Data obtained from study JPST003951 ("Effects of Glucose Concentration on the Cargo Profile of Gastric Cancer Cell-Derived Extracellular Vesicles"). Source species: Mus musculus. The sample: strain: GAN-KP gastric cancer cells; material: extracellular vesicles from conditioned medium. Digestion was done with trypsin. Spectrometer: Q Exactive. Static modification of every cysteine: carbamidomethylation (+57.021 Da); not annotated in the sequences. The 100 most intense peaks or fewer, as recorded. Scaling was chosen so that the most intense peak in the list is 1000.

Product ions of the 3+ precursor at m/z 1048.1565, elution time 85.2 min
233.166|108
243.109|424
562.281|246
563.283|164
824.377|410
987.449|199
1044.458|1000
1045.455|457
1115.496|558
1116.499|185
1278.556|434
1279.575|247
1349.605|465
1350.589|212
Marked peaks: [(562.281, "y4"), (824.377, "y6"), (987.449, "y7"), (1044.458, "y8"), (1115.496, "y9"), (1278.556, "y10"), (1349.605, "y11"), (243.109, "b2"), (563.283, "y4 M+1"), (1045.455, "y8 M+1"), (1116.499, "y9 M+1")]
Match: NQMSTIAGDCLLSAAFIAYAGYFDQQMR, probability 90%
Mods: only the fixed ones
Molecular formula: C137H208N36O43S3
Matched intensity: 89%
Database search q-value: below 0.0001
Species: Mus musculus
Order taken from the database: N1-Q2, M3-I17, F23-D24, Q25-R28